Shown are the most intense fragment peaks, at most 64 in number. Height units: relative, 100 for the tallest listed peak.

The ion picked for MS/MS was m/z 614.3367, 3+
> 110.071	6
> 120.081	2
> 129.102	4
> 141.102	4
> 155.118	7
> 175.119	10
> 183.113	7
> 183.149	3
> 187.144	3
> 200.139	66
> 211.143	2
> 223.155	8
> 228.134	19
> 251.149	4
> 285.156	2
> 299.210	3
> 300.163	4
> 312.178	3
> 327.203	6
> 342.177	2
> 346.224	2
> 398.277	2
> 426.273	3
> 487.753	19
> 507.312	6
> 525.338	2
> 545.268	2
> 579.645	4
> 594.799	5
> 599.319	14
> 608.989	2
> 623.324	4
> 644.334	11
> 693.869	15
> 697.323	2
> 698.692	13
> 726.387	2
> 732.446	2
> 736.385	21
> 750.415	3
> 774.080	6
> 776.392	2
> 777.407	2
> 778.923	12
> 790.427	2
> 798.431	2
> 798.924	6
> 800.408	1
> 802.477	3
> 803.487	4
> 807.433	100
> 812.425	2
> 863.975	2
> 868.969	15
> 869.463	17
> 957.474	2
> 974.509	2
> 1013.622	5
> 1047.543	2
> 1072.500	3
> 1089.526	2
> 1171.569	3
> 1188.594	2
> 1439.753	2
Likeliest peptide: NIGGLVVVDFIDMRHR
Posterior probability: 99%
Competing matches: none
Modified residues: none; Monoisotopic mass: 1839.9778 Da; Share of listed intensity explained: 65%; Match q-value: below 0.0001; Protein: Ribonuclease G (Amuc_0541, B2UP09); Stretches of unproven order: F10-D12, M13-R14
Peak identities:
| m/z | ion |
|---|---|
| 110.071 | Imm-H |
| 120.081 | Imm-F |
| 175.119 | y1 |
| 200.139 | a2 |
| 228.134 | b2 |
| 285.156 | b3 |
| 300.163 | y4^2 |
| 312.178 | y2 |
| 327.203 | internal GGLV |
| 342.177 | b4 |
| 487.753 | y7^2 |
| 545.268 | y8^2 |
| 594.799 | y9^2 |
| 599.319 | y4 |
| 644.334 | y10^2 |
| 693.869 | y11^2 |
| 697.323 | y5-NH3 |
| 750.415 | y12^2 |
| 778.923 | y13^2 |
| 798.431 | y14-H2O^2 |
| 798.924 | y14-NH3^2 |
| 807.433 | y14^2 |
| 863.975 | y15^2 |
| 957.474 | y7-NH3 |
| 1072.500 | y8-NH3 |
| 1089.526 | y8 |
| 1171.569 | y9-NH3 |
| 1188.594 | y9 |

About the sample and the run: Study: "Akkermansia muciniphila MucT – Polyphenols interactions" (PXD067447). Material from Akkermansia muciniphila ATCC BAA-835 was analysed. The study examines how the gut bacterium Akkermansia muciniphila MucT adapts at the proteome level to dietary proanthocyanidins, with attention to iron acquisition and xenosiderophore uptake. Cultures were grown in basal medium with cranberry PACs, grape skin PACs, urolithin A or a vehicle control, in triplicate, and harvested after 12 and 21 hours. Recorded for this sample: strain: MucT (ATCC BAA-835); material: cells; medium: basal medium; treatment: vehicle control; time: 12 h. Proteins were subjected to digestion with trypsin. Fragmentation was carried out by HCD, with Orbitrap Exploris 480 as the instrument.